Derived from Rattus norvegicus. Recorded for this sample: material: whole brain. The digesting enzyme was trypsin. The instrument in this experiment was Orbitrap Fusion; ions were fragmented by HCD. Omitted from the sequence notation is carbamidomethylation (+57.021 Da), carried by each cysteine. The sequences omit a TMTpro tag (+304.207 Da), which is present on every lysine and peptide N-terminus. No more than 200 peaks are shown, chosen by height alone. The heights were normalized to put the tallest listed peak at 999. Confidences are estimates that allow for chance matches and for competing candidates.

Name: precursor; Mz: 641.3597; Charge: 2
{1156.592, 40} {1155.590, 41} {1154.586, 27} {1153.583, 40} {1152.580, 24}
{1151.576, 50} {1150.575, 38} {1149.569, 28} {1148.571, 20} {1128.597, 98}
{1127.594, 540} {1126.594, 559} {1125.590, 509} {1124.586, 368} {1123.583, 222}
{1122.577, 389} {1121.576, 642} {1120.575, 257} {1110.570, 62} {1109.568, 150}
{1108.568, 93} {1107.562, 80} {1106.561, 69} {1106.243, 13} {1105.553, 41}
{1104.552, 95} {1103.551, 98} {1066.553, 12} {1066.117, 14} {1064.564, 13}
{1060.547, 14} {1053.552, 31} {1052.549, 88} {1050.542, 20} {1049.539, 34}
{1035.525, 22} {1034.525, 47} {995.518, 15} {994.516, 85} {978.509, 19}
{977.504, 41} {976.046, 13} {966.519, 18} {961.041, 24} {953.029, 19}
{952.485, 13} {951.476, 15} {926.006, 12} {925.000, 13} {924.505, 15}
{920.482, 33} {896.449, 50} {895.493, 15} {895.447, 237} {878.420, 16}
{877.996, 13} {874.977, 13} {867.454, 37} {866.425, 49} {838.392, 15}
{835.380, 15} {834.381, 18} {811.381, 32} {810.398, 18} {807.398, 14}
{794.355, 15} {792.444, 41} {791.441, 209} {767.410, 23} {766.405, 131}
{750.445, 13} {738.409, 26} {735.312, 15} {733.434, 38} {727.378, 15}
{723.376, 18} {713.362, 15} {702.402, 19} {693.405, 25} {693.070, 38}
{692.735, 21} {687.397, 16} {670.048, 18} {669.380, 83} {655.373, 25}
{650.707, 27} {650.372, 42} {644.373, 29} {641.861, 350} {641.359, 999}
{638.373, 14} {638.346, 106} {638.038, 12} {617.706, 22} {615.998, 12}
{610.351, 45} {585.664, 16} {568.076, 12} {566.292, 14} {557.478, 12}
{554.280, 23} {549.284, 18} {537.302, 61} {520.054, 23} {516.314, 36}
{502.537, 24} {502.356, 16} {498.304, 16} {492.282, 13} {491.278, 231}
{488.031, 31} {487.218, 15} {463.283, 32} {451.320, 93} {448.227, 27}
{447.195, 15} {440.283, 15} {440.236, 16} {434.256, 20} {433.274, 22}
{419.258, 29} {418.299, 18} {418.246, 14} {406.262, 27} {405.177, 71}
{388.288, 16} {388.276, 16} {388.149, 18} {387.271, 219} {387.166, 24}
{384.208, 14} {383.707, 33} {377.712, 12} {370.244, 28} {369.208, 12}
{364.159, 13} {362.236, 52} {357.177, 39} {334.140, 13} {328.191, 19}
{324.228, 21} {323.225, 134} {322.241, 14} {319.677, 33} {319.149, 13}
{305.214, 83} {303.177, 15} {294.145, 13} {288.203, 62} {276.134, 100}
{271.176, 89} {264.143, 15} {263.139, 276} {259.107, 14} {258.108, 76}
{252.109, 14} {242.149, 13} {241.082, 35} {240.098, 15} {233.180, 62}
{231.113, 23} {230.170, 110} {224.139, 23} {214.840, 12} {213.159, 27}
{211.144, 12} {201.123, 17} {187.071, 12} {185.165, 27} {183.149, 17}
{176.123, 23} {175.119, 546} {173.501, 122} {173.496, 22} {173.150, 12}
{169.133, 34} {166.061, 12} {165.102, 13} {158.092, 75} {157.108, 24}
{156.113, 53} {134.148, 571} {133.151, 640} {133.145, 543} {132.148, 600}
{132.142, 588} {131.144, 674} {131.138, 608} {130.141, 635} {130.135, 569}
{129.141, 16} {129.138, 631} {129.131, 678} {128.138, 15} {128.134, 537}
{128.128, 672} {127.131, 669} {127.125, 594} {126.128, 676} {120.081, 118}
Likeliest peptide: GEFQEVLR
How sure: very strong, 99%
Lower-ranked matches: n/a
Modified residues: only the fixed ones | Elemental formula: C51[13C]7H93N13[15N]2O17 | Theoretical neutral mass: 1280.7049 Da | Error: -0.1 ppm | Share of listed intensity explained: 64% | Cleavages seen: 7 of 7 | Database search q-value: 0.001 | Residues whose order the peaks leave open: none
Fragment ions: 120.081 (imm. F), 126.128 (reporter ion), 127.125 (reporter ion), 127.131 (reporter ion), 128.128 (reporter ion), 128.134 (reporter ion), 128.138 (reporter ion), 129.131 (reporter ion), 129.138 (reporter ion), 129.141 (reporter ion), 130.135 (reporter ion), 130.141 (reporter ion), 131.138 (reporter ion), 131.144 (reporter ion), 132.142 (reporter ion), 132.148 (reporter ion), 133.145 (reporter ion), 133.151 (reporter ion), 134.148 (reporter ion), 157.108 (y1-H2O), 158.092 (y1-NH3), 175.119 (y1), 176.123 (y1 iso1), 271.176 (y2-NH3), 288.203 (y2), 305.214 (intact tag), 357.177 (internal-QEV), 362.236 (b1), 370.244 (y3-NH3), 387.166 (internal-EFQ-H2O), 387.271 (y3), 388.276 (y3 iso1), 405.177 (internal-EFQ), 463.283 (a2), 491.278 (b2), 492.282 (b2 iso1), 498.304 (y4-H2O), 516.314 (y4), 610.351 (a3), 638.346 (b3), 641.359 (prec++), 641.861 (prec++ iso1), 644.373 (y5), 738.409 (a4), 766.405 (b4), 767.410 (b4 iso1), 791.441 (y6), 792.444 (y6 iso1), 867.454 (a5), 878.420 (b5-NH3), 895.447 (b5), 896.449 (b5 iso1), 920.482 (y7), 966.519 (a6), 994.516 (b6), 995.518 (b6 iso1)